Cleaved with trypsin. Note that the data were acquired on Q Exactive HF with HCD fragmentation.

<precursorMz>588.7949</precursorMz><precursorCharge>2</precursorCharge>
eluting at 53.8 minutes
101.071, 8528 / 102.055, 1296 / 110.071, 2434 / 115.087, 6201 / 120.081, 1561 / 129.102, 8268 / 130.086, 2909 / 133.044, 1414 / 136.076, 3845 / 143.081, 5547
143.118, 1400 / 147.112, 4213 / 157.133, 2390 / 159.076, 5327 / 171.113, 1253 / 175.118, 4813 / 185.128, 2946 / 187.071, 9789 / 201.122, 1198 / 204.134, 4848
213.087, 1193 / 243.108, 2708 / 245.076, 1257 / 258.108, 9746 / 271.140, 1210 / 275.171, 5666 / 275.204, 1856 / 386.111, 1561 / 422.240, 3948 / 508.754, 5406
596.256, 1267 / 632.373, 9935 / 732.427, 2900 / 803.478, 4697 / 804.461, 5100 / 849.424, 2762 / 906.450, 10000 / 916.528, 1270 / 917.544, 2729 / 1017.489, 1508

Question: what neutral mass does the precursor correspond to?
The m/z less the proton mass (1.00728), all multiplied by 2, is 1175.575 Da.

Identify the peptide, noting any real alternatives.
AAQGGC(cam)PLFAGK, 99%

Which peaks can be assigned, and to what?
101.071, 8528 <imm(Q)> / 102.055, 1296 <?> / 110.071, 2434 <?> / 115.087, 6201 <a2> / 120.081, 1561 <imm(F)> / 129.102, 8268 <y1-H2O> / 130.086, 2909 <y1-NH3> / 133.044, 1414 <imm(C(cam))> / 136.076, 3845 <?> / 143.081, 5547 <b2>
143.118, 1400 <?> / 147.112, 4213 <y1> / 157.133, 2390 <?> / 159.076, 5327 <?> / 171.113, 1253 <?> / 175.118, 4813 <?> / 185.128, 2946 <?> / 187.071, 9789 <?> / 201.122, 1198 <?> / 204.134, 4848 <y2>
213.087, 1193 <?> / 243.108, 2708 <int(QGG)> / 245.076, 1257 <?> / 258.108, 9746 <?> / 271.140, 1210 <b3> / 275.171, 5666 <y3> / 275.204, 1856 <?> / 386.111, 1561 <?> / 422.240, 3948 <y4> / 508.754, 5406 <?>
596.256, 1267 <?> / 632.373, 9935 <y6> / 732.427, 2900 <?> / 803.478, 4697 <?> / 804.461, 5100 <?> / 849.424, 2762 <y8> / 906.450, 10000 <y9> / 916.528, 1270 <?> / 917.544, 2729 <?> / 1017.489, 1508 <y10-NH3>